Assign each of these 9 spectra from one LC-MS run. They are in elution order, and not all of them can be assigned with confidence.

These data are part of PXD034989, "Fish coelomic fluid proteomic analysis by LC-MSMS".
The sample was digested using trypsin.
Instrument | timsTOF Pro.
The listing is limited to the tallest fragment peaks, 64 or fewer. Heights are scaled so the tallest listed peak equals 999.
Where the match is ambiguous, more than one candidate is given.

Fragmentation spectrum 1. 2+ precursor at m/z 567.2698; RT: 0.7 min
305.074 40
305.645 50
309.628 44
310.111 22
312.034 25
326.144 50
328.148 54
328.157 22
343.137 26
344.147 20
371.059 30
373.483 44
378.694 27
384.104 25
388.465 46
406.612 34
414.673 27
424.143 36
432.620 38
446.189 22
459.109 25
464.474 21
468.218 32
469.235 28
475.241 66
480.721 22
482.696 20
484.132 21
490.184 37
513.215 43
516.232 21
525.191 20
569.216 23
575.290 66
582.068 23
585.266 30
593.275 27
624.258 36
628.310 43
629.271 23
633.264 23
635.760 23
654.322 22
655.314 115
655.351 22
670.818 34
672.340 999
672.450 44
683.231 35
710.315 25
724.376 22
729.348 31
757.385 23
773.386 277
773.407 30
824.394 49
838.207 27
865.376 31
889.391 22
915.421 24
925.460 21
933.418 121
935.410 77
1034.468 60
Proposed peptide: VTC[Carbamidomethyl]TPTNGQR
Posterior probability: 95%
Fragment assignments:
328.157 y6-NH3^2+
343.137 b3-H2O
575.290 y5
654.322 y6-H2O
655.314 y6-NH3
672.340 y6
773.386 y7
933.418 y8
1034.468 y9

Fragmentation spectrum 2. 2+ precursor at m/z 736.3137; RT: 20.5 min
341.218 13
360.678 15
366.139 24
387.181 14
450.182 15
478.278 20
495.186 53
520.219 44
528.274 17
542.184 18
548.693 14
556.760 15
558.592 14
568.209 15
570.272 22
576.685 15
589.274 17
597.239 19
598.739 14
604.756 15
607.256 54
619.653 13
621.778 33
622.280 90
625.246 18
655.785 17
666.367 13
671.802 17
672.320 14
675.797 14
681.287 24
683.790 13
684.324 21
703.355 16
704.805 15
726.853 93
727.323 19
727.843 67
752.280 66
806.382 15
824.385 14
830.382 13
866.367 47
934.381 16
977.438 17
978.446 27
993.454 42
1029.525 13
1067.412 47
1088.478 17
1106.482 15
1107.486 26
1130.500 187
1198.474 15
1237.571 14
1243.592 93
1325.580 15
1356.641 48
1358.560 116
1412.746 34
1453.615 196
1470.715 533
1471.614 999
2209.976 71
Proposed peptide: [Acetyl]-ADHEEQLSDEEK
Posterior probability: 99%
Fragment assignments:
360.678 y6^2+
366.139 b3
387.181 y3-H2O
495.186 b4
520.219 y4
598.739 b10^2+
607.256 y5
622.280 y10^2+
752.280 b6
830.382 y7-H2O
934.381 b8-H2O
977.438 y8
1067.412 b9
1088.478 y9-H2O
1106.482 y9
1358.560 y11
1471.614 prec

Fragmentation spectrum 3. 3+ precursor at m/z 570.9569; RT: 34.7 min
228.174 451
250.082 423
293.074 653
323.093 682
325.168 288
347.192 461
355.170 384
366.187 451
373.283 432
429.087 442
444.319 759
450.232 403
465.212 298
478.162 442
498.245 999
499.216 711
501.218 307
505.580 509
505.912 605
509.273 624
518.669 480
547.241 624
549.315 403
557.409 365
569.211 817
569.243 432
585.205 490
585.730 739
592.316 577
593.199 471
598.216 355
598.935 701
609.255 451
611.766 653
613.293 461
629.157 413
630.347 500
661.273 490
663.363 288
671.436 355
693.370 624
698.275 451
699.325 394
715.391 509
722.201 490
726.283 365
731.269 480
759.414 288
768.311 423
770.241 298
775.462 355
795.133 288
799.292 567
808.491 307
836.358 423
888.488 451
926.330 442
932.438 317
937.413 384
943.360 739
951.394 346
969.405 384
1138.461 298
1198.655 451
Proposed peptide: NPDNANYNHNIALIK
Posterior probability: 75%
Other candidates: none of these (confidence 25%)
Fragment assignments:
373.283 y3
444.319 y4
557.409 y5
569.211 b10-NH3^2+
661.273 b12-NH3^2+
671.436 y6
808.491 y7

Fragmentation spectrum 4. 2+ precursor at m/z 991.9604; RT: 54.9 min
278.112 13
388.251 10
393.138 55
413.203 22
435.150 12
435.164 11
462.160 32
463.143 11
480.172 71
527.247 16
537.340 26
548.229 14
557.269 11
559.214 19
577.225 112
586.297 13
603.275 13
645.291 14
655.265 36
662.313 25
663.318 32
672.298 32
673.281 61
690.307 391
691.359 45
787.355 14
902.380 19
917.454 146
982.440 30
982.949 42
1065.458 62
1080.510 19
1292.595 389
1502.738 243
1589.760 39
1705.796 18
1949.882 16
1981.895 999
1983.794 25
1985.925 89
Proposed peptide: YNDSPIPDYPESSEQLK via the M+1 peak
Posterior probability: 90%
Fragment assignments:
278.112 b2
388.251 y3
393.138 b3
413.203 int DSPI
462.160 b4-H2O
463.143 b4-NH3
480.172 b4
559.214 b5-H2O
577.225 b5
662.313 a6
663.318 a6 iso1
672.298 b6-H2O
673.281 b6-NH3
690.307 b6
691.359 y6
787.355 b7
902.380 b8
917.454 y8
982.440 prec-H2O^2+
982.949 prec-NH3^2+
1065.458 b9
1080.510 y9
1292.595 y11
1502.738 y13
1589.760 y14
1981.895 prec

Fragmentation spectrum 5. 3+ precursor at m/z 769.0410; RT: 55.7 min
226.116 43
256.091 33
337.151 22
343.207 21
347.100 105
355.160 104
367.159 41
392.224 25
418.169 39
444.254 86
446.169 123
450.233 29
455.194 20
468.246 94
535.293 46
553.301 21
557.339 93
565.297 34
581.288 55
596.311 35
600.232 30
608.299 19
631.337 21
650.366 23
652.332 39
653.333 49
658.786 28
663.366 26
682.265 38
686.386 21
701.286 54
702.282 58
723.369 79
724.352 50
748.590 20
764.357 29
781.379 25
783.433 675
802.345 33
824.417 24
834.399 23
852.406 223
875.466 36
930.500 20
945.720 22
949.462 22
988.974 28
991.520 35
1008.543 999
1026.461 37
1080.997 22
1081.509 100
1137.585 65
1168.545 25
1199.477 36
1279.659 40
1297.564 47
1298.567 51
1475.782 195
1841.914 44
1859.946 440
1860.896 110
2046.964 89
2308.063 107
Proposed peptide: GEC[Carbamidomethyl]VPGTEPVAAEPQPEITAPR
Posterior probability: 99%
Fragment assignments:
226.116 int PQ
337.151 int EPQ-H2O
343.207 y3
347.100 b3
355.160 int EPQ
392.224 y7^2+
444.254 y4
446.169 b4
468.246 int QPEI
557.339 y5
565.297 int PQPEI
581.288 int PGTEPV
686.386 y6
701.286 b7
783.433 y7
991.520 y9-NH3
1008.543 y9
1026.461 b10
1137.585 y10
1279.659 y12
1297.564 b13
1298.567 b13 iso1
1475.782 y14
1859.946 y18

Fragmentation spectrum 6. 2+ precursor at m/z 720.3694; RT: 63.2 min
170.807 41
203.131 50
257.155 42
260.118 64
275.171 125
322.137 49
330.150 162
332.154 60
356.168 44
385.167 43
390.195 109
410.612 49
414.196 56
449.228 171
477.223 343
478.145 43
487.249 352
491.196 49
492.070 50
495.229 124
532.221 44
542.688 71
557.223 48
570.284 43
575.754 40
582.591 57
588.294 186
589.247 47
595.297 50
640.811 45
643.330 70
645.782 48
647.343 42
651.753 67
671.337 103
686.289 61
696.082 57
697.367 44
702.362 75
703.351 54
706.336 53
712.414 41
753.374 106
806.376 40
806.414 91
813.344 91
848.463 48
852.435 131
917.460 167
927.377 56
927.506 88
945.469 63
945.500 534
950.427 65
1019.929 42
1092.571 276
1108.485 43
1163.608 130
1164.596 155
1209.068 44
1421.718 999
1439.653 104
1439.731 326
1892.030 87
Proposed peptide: [Acetyl]-PHAFPFLTPDQK
Posterior probability: 99%
Fragment assignments:
275.171 y2
330.150 b3-H2O
356.168 int HAF
390.195 y3
477.223 b4-H2O
487.249 y4
495.229 b4
570.284 y5-H2O
588.294 y5
671.337 int PFLTPD
848.463 y7
852.435 b7
927.506 y8-H2O
945.500 y8
1092.571 y9
1163.608 y10
1439.731 prec

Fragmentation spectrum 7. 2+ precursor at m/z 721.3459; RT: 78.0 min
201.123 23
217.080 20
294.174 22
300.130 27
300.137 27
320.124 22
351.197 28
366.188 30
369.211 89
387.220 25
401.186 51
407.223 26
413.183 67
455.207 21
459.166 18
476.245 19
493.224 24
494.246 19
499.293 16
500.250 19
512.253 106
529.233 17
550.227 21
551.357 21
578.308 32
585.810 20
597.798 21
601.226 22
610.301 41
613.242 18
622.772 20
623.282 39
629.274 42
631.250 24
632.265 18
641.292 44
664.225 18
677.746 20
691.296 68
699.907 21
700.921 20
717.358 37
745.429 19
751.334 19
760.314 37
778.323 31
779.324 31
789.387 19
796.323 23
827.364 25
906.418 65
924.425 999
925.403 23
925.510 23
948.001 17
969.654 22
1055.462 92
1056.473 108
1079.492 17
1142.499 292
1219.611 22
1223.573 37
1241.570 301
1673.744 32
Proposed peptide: TVVSMPWEFSMK
Posterior probability: 99%
Fragment assignments:
201.123 b2
369.211 b4-H2O
387.220 b4
413.183 int PWE
494.246 y4-H2O
500.250 b5-H2O
512.253 y4
550.227 int WEFS
623.282 y5-H2O
641.292 y5
778.323 int PWEFSM
779.324 int PWEFSM iso1
827.364 y6
906.418 y7-H2O
924.425 y7
1055.462 y8
1056.473 y8 iso1
1142.499 y9
1223.573 y10-H2O
1241.570 y10

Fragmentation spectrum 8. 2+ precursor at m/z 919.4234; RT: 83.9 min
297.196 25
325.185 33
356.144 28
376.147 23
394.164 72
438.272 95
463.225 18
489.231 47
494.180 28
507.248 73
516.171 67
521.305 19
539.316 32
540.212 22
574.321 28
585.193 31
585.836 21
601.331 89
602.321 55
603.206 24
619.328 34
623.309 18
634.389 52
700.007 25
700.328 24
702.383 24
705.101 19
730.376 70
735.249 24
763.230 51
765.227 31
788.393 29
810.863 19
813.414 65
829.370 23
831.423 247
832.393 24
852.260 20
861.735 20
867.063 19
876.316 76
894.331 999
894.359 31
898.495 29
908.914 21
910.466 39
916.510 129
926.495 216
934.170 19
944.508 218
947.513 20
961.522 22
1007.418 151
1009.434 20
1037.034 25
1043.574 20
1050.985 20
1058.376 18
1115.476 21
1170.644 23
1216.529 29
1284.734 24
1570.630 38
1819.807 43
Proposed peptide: YETLPNIIPEEC[Carbamidomethyl]SC[Carbamidomethyl]I
Posterior probability: 90%
Fragment assignments:
325.185 int LPN
356.144 int PEE
376.147 b3-H2O
394.164 b3
438.272 int LPNI
489.231 b4-H2O
507.248 b4
603.206 int PEEC[Carbamidomethyl]S
700.328 b6-H2O
813.414 b7-H2O
831.423 b7
876.316 y7-H2O
894.331 y7
916.510 a8
926.495 b8-H2O
944.508 b8
1007.418 y8
1216.529 y10-H2O

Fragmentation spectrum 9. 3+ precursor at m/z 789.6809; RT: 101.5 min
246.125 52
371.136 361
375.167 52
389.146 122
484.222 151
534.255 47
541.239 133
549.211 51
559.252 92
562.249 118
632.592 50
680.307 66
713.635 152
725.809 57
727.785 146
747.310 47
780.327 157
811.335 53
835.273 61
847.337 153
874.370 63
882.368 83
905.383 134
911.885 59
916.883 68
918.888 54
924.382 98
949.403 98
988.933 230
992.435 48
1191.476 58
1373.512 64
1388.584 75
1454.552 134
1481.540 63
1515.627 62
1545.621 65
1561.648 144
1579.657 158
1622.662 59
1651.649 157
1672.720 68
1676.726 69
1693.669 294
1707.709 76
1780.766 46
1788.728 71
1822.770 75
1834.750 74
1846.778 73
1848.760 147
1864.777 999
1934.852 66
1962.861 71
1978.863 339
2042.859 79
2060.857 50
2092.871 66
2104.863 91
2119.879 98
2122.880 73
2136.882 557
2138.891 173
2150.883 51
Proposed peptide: unknown